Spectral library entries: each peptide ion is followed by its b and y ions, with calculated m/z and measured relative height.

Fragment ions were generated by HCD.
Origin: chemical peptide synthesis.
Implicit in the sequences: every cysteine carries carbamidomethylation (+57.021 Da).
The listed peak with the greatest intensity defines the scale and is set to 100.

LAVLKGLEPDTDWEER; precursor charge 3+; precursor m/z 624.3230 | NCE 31
175.12 18 y1
185.13 71 b2
284.20 33 b3
304.16 32 y2
310.15 4 y4^2
367.66 1 y5^2
397.28 7 b4
412.77 1 b8^2
418.18 2 y6^2
433.20 29 y3
524.22 64 y8^2
525.38 3 b5
569.33 3 b11^2
582.40 12 b6
619.28 85 y4
695.48 11 b7
734.31 47 y5
737.84 49 y12^2
794.39 23 y13^2
824.52 39 b8
835.36 70 y6
843.92 28 y14^2
879.44 25 y15^2
950.39 42 y7
1036.60 6 b10
1047.44 100 y8
1176.48 19 y9
1252.68 4 b12
1289.56 7 y10
1346.59 37 y11
1474.68 5 y12

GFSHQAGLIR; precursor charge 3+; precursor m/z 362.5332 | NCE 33
175.12 48 y1
201.15 1 y3^2
205.10 6 b2
288.20 35 y2
292.13 4 b3
397.74 27 y7^2
401.29 16 y3
441.25 18 y8^2
458.31 54 y4
529.35 69 y5
557.25 1 b5
657.40 100 y6
794.46 2 y7

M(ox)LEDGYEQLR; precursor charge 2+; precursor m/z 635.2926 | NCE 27
175.12 16 y1
261.13 83 b2
288.20 13 y2
390.17 52 b3
416.26 21 y3
505.20 14 b4
545.30 34 y4
561.77 1 y9^2
562.22 3 b5
708.37 15 y5
725.28 2 b6
765.39 51 y6
854.32 2 b7
880.42 78 y7
1009.46 100 y8
1122.54 12 y9

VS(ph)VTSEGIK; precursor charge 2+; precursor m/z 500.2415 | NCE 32
147.11 24 y1
260.20 7 y2
267.07 9 b2
317.22 31 y3
317.67 3 y6^2
446.26 13 y4
533.29 33 y5
634.34 100 y6
733.41 29 y7
900.41 18 y8

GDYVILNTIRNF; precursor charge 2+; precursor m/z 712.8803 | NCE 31
166.09 2 y1
173.06 2 b2
280.13 5 y2
336.12 83 b3
435.19 46 b4
436.23 17 y3
548.27 16 b5
549.31 10 y4
650.36 17 y5
661.36 3 b6
764.40 61 y6
877.49 100 y7
990.57 90 y8
1089.64 12 y9
1145.63 9 b10

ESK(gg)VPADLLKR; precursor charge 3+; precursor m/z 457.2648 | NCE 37
175.12 46 y1
208.65 4 y3^2
217.08 1 b2
265.19 16 y4^2
303.21 37 y2
322.71 6 y5^2
358.23 5 y6^2
406.75 95 y7^2
416.30 67 y3
456.29 9 y8^2
459.22 6 b3
529.38 67 y4
558.29 3 b4
644.41 87 y5
715.45 73 y6
812.50 100 y7
911.57 9 y8

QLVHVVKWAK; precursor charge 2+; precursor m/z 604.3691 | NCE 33
147.11 86 y1
218.15 73 y2
242.15 79 b2
341.22 43 b3
404.23 72 y3
434.26 82 y7^2
478.28 32 b4
483.80 44 y8^2
531.32 17 b9^2
532.32 69 y4
540.34 17 y9^2
577.35 22 b5
631.39 85 y5
676.41 24 b6
730.46 77 y6
804.51 18 b7
867.52 100 y7
966.59 63 y8
990.59 7 b8
1061.63 16 b9

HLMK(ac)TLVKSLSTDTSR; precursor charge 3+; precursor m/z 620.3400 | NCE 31
175.12 7 y1
251.15 38 b2
327.18 7 b5^2
363.20 28 y3
497.76 23 y9^2
540.82 11 b9^2
552.30 10 b4
579.27 10 y5
597.36 12 b10^2
653.34 12 b5
654.36 7 y12^2
666.31 67 y6
739.41 9 y13^2
766.43 46 b6
779.39 43 y7
804.93 94 y14^2
861.48 64 y15^2
865.50 49 b7
866.42 100 y8
994.52 52 y9
1093.58 8 y10